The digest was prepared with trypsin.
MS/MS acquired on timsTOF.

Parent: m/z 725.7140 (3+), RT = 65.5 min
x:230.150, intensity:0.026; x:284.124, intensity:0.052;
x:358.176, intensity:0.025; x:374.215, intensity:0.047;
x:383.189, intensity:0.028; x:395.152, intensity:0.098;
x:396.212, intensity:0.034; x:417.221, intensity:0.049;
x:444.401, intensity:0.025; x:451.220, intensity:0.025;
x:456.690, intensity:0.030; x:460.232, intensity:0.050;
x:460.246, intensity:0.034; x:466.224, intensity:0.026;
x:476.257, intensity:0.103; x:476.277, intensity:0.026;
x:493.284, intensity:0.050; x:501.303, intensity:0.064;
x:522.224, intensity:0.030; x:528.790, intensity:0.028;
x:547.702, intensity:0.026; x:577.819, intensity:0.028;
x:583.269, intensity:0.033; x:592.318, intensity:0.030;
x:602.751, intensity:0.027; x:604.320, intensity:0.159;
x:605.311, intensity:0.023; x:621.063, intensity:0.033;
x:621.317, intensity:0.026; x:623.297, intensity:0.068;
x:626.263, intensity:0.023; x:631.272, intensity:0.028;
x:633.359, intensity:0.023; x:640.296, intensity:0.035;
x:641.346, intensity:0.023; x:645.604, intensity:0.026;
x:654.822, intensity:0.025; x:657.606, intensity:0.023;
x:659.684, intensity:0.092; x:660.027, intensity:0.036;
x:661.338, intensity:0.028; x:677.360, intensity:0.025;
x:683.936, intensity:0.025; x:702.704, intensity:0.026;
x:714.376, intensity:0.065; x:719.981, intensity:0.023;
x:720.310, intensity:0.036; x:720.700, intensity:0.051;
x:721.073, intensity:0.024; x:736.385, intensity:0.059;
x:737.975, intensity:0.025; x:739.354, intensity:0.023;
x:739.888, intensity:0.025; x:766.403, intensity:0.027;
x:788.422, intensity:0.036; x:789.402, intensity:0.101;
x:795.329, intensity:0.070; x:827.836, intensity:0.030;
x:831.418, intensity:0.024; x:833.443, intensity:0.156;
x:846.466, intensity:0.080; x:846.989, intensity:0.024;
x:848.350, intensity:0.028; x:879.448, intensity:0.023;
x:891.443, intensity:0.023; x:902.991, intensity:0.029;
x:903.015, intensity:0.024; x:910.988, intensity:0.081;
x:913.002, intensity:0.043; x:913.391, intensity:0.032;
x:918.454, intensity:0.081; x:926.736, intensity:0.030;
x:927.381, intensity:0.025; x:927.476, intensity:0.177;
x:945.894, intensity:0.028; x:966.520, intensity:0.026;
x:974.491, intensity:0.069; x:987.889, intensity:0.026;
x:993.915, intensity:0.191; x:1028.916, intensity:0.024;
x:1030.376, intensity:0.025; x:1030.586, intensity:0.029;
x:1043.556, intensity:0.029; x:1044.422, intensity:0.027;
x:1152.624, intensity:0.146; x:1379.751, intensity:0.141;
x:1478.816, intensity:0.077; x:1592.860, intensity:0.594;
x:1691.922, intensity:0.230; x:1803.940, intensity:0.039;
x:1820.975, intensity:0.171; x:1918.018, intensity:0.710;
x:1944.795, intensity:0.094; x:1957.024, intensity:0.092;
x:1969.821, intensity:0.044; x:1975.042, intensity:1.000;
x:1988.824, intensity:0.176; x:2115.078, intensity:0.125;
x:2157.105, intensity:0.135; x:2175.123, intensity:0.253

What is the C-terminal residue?
Lysine (K)

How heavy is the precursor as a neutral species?
2174.120 Da, found by subtracting 1.00728 from the m/z and multiplying the difference by 3.

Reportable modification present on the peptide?
Nope.

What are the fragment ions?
[(284.124, "internal EGP"), (383.189, "internal GPEV"), (501.303, "y5"), (583.269, "b6"), (633.359, "y12++"), (788.422, "y15-NH3++"), (846.466, "y16++"), (910.988, "y17++"), (927.476, "y9"), (1152.624, "y11"), (1379.751, "y13"), (1478.816, "y14"), (1592.860, "y15"), (1691.922, "y16"), (1803.940, "y17-NH3"), (1820.975, "y17"), (1918.018, "y18"), (1957.024, "y19-H2O"), (1975.042, "y19"), (2175.123, "precursor")]

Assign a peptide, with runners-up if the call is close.
#1 AEGPEVNVNLPKPDVDISGPK (confident, 99%)

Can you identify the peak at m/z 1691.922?
mz=1691.922; ion=y16; description=the last 16 residues (VNVNLPKPDVDISGPK), charge 1+

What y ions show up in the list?
y5, y9, y11, y12, y13, y14, y15, y16, y17, y18 and y19.

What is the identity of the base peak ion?
The signal at m/z 1975.042 corresponds to y19, namely the last 19 residues (GPEVNVNLPKPDVDISGPK), charge 1+.